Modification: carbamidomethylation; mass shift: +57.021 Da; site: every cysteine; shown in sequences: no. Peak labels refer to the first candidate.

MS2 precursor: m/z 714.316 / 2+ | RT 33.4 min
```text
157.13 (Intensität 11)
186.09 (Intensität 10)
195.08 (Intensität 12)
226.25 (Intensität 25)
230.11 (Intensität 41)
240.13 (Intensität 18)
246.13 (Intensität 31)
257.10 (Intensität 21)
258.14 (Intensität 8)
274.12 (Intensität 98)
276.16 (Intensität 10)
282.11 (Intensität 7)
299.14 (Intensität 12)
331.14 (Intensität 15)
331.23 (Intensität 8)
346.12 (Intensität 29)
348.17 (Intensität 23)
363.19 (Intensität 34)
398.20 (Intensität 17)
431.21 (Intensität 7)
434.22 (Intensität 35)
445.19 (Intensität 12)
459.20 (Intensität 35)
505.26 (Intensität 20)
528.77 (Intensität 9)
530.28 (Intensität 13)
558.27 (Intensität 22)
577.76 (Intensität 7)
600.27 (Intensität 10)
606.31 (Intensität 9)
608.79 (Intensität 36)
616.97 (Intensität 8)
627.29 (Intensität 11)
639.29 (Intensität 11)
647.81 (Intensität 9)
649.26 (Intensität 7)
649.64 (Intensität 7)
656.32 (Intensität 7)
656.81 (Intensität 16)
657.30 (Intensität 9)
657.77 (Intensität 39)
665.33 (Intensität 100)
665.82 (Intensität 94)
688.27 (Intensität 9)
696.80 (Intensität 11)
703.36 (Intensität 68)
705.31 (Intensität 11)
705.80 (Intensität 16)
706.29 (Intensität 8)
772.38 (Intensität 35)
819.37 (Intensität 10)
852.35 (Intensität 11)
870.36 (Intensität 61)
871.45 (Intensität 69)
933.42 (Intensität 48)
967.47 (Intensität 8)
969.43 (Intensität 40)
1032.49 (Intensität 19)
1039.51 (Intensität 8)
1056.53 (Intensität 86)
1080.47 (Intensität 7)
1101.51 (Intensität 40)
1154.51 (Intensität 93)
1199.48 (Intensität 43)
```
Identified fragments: 276.16 [y_2], 363.19 [y_3], 434.22 [y_4], 505.26 [y_5], 606.31 [y_6], 703.36 [y_7], 870.36 [y_8], 969.43 [y_9], 1154.51 [y_11], 577.76 [y_11²⁺], 657.77 [y_12²⁺], 274.12 [b_2], 331.14 [b_3], 459.20 [b_4], 558.27 [b_5], 258.14 [y_2-H2O], 772.38 [y_8-H3PO4], 852.35 [y_8-H2O], 871.45 [y_9-H3PO4], 1080.47 [y_10-NH3], 1056.53 [y_11-H3PO4], 528.77 [y_11-H3PO4²⁺], 608.79 [y_12-H3PO4²⁺], 649.26 [y_12-NH3²⁺], 627.29 [b_6-H3PO4], 967.47 [b_10-H3PO4], 246.13 [a_2], 431.21 [a_4], 530.28 [a_5], 665.33 [prec-H3PO4²⁺], 705.31 [prec-H2O²⁺], 705.80 [prec-NH3²⁺], 186.09 [internal GQ], 230.11 [internal AAS], 346.12 [internal CGQ], 445.19 [internal CGQV]
Possible identities:
  LCGQVS(ph)PTAASEK 99%
Modifications: phosphorylation on S6; Formula: C55H95N16O24PS; Intensity explained: 69%; Cleavages seen: 11 of 12; Measured neutral mass: 1426.617 Da; Order not shown by the fragments: E12-K13

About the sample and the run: The sample was taken from Arabidopsis thaliana. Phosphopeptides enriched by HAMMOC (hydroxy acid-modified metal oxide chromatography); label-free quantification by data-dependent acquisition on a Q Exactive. Sample conditions: strain: Col-0; genotype: wild type; material: shoot; treatment: abscisic acid (ABA); dose: 50 µM; time: 90 min; extract: phosphopeptide enrichment (HAMMOC). The digesting enzyme was trypsin. The instrument in this experiment was Q Exactive; ions were fragmented by HCD.